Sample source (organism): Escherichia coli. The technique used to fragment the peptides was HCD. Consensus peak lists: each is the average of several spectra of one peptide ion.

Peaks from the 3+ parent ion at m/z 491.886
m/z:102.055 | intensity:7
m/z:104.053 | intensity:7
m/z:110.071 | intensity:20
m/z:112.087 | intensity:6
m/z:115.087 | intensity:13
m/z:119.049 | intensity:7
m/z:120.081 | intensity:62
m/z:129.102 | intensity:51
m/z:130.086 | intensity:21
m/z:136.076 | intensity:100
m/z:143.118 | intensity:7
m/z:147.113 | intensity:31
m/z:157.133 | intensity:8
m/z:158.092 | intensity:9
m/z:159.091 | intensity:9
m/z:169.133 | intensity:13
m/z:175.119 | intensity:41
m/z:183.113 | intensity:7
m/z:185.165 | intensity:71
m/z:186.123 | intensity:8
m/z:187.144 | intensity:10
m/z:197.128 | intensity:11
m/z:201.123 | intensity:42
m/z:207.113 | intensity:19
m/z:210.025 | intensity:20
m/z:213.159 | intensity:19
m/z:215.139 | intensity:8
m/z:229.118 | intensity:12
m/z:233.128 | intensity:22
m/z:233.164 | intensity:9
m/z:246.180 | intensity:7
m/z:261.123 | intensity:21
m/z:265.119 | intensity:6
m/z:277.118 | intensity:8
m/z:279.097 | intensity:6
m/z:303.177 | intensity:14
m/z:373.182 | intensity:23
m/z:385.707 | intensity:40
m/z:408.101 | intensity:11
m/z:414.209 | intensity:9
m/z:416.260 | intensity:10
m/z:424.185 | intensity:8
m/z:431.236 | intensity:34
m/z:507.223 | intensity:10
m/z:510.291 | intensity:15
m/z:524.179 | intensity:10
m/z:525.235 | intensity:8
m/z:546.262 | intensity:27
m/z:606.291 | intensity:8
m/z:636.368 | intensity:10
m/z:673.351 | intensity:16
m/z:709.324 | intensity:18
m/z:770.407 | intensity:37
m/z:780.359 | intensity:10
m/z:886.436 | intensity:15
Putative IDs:
1. C[Carbamidomethyl]SFEVAAYDQGAR: 99%
Elemental formula: C62H92N18O22S; Theoretical neutral mass: 1472.6354 Da; Protein: Ornithine carbamoyltransferase subunit I (argI, P04391); Position in protein: 61-73; Organism: Escherichia coli; Residues whose order the peaks leave open: C1-E4, V5-A6, G11-A12
Peak identities: 102.055 imm. E, 112.087 imm. R-NH3, 120.081 imm. F, 136.076 imm. Y, 158.092 y1-NH3, 175.119 y1, 265.119 y5-NH3²⁺, 303.177 y3, 414.209 y4-NH3, 431.236 y4, 524.179 b4, 546.262 y5, 709.324 y6, 780.359 y7